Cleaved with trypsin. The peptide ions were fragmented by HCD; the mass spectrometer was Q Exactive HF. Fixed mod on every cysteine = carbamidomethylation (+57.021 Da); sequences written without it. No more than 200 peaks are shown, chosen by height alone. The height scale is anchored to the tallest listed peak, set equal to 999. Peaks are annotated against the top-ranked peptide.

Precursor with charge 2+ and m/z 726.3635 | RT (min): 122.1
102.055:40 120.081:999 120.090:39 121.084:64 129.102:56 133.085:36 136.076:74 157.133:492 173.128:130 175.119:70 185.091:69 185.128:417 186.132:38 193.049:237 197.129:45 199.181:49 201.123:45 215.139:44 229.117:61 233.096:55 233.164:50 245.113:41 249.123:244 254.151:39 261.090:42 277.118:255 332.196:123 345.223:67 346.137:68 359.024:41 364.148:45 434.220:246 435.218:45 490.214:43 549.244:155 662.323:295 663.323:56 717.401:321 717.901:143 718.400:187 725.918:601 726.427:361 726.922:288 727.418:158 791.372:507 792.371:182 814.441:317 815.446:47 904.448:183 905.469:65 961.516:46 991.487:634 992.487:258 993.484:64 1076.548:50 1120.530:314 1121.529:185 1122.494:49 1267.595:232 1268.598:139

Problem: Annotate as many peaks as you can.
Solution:
y1	175.119
y3	434.220
y4	549.244
y5	662.323
y6	791.372
y7	904.448
y8	991.487
y9	1120.530
y10	1267.595
b2	185.128
b3	332.196
a2	157.133
internal SI-CO	173.128
internal SI	201.123
internal LD	229.117
internal FE-CO	249.123
internal FE	277.118
internal FES-H2O	346.137
internal FES	364.148
immonium E	102.055
immonium F	120.081
immonium F isotope	121.084
b2 isotope	186.132
y5 isotope	663.323
y6 isotope	792.371
y8 isotope	992.487
y8 2nd isotope	993.484
y9 isotope	1121.529
y10 isotope	1268.598

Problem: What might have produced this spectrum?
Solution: ALFESIELDQMR, confident, 99%

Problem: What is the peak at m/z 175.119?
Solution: The signal at m/z 175.119 corresponds to y1, namely the last residue (R), charge 1+.